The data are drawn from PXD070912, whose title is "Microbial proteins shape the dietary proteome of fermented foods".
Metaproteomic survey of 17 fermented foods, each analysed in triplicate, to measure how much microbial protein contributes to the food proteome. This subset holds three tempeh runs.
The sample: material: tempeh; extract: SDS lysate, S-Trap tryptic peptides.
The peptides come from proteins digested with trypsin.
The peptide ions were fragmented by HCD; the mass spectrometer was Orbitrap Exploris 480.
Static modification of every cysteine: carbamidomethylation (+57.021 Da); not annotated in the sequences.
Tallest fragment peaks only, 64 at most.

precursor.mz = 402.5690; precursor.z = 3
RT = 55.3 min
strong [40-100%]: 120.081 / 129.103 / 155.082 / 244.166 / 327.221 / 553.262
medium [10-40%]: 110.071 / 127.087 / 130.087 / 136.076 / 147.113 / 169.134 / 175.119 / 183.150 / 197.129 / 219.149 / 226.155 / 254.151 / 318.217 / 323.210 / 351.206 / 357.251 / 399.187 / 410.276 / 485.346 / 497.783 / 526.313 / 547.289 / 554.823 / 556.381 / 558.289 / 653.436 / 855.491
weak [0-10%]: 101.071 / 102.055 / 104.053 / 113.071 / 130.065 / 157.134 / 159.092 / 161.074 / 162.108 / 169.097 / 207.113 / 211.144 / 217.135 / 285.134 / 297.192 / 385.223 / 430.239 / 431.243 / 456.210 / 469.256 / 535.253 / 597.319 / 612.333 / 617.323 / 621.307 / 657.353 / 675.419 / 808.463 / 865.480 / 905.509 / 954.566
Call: PGPVSDPAKLPK (confident)
Modifications: none
Formula: C55H92N14O16
Calculated mass: 1204.6816 Da
Matched intensity: 62%
Bond coverage: 10 of 11
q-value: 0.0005
Fragment ions: 327.221 (y(6)(2+)) | 244.166 (y(2)) | 155.082 (b(2)) | 129.103 (y(1)-H2O) | 553.262 (b(6)) | 653.436 (y(6)) | 554.823 (y(11)(2+)) | 127.087 (a(2)) | 351.206 (b(4)) | 855.491 (y(8)) | 169.134 (int(PV-CO)) | 147.113 (y(1)) | 226.155 (y(2)-H2O) | 399.187 (int(PVSD)) | 526.313 (y(10)(2+)) | 556.381 (y(5)) | 410.276 (int(PAKL)) | 485.346 (y(4)) | 183.150 (int(LP-CO)) | 197.129 (int(PV)) | 323.210 (a(4)) | 357.251 (y(3)) | 130.087 (y(1)-NH3) | 254.151 (int(GPV)) | 535.253 (b(6)-H2O) | 297.192 (int(PAK)) | 954.566 (y(9)) | 169.097 (int(PA)) | 211.144 (int(LP))